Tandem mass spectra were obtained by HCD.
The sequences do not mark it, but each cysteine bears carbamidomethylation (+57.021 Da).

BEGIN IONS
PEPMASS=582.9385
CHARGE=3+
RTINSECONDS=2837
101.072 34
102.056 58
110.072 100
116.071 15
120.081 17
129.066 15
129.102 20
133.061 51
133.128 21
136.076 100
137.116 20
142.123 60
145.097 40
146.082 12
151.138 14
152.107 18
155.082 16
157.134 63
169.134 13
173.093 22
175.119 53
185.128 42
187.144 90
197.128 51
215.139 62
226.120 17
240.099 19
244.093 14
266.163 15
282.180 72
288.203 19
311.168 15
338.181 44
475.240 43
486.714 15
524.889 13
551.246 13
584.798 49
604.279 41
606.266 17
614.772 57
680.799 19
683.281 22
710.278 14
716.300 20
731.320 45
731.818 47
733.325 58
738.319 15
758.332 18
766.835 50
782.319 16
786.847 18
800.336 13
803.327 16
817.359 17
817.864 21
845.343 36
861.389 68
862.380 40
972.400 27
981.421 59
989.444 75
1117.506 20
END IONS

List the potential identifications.
1. LTATDQQQQEEHYR: firm

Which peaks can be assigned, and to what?
immonium Q at 101.072; immonium E at 102.056; immonium H at 110.072; immonium Y at 136.076; internal TA-CO at 145.097; internal TA-H2O at 155.082; internal TA at 173.093; y1 at 175.119; a2 at 187.144; b2-H2O at 197.128; b2 at 215.139; internal DQ at 244.093; y2 at 338.181; y3 at 475.240; y7-NH3 2+ at 486.714; y4 at 604.279; y9-NH3 2+ at 614.772; y10 2+ at 680.799; y5-NH3 at 716.300; y11 2+ at 731.320; y11 2+ M+1 at 731.818; y5 at 733.325; y12-NH3 2+ at 758.332; y12 2+ at 766.835; b13 2+ at 786.847; y13 2+ at 817.359; y13 2+ M+1 at 817.864; y6 at 861.389; y7-NH3 at 972.400; y7 at 989.444; y8 at 1117.506

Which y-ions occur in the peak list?
y1, y2, y3, y4, y5, y6, y7, y8, y10, y11, y12 and y13.

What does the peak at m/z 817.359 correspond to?
m/z 817.359 is assigned as y13 2+, that is, the last 13 residues (TATDQQQQEEHYR), charge 2+.